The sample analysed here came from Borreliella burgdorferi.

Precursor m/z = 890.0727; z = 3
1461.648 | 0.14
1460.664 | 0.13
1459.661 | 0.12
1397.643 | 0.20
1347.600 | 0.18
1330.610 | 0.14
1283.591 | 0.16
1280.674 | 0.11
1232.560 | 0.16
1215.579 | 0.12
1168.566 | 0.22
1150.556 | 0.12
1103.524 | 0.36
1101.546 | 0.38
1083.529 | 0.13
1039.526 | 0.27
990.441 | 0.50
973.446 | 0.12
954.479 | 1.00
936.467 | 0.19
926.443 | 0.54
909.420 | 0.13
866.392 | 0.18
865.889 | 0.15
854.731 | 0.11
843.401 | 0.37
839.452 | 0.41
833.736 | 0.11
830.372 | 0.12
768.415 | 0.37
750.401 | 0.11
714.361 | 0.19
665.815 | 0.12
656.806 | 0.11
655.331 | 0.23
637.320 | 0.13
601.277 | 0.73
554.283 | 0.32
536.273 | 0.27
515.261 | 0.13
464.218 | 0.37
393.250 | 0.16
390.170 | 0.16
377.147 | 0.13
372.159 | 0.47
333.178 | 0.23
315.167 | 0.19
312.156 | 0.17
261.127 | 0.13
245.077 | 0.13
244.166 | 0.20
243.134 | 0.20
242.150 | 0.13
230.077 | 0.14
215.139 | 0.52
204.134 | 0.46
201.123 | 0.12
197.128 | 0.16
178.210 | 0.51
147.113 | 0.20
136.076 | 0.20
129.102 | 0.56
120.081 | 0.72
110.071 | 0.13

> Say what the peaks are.
y1 147.113; y2 204.134; y3 333.178; y4 464.218; y5 601.277; y6 714.361; y7 843.401; y8 990.441; y9 1103.524; y10 1232.560; y11 1347.600; y12 1461.648; y1-H2O 129.102; y3-H2O 315.167; y8-CH4SO 926.443; y9-CH4SO 1039.526; y10-CH4SO 1168.566; y11-CH4SO 1283.591; y12-CH4SO 1397.643; int ELM(+15.99)-H2O 372.159; int DFN 377.147; int ELM(+15.99) 390.170; immonium H 110.071; immonium F 120.081

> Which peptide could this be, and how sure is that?
(+42.01)-EIM(+15.99)LDTLADFNDELM(+15.99)ELHMEGK
Reliability: fairly high

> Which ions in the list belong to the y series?
y1, y2, y3, y4, y5, y6, y7, y8, y9, y10, y11 and y12.

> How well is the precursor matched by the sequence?
With a calculated m/z of 890.0657, the error comes to +7.8 ppm.

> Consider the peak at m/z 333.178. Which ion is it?
For m/z 333.178, the assignment is y3: the last 3 residues (EGK), charge 1+.